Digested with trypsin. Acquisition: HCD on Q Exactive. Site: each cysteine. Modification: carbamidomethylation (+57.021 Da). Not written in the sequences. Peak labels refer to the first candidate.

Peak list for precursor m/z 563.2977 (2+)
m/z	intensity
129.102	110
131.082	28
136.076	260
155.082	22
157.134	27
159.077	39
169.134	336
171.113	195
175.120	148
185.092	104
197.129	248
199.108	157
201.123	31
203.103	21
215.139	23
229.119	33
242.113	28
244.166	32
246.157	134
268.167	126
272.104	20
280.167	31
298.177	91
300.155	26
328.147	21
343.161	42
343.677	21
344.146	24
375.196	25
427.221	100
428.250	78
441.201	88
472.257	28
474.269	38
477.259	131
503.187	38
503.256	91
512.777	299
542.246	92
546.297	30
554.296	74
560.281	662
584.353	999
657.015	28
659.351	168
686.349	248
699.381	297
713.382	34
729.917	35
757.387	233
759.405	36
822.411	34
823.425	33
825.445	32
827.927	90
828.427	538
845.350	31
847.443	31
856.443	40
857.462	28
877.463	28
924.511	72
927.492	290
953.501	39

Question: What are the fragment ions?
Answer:
ion	m/z
PV-CO internal	169.134
a2	171.113
y1	175.120
PV internal	197.129
b2	199.108
VE-CO internal	201.123
VE internal	229.119
b3-H2O	280.167
b3	298.177
VED internal	344.146
b4	427.221
PVED internal	441.201
y10^2	512.777
b5	542.246
parent-H2O^2	554.296
y6	584.353
y7	699.381
y8	828.427
y9	927.492

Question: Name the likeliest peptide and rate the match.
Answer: TPVEDPAAAVR
Assignment confidence: secure

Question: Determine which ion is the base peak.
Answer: The peak at m/z 584.353 is assigned to y6, which represents the last 6 residues (PAAAVR), charge 1+.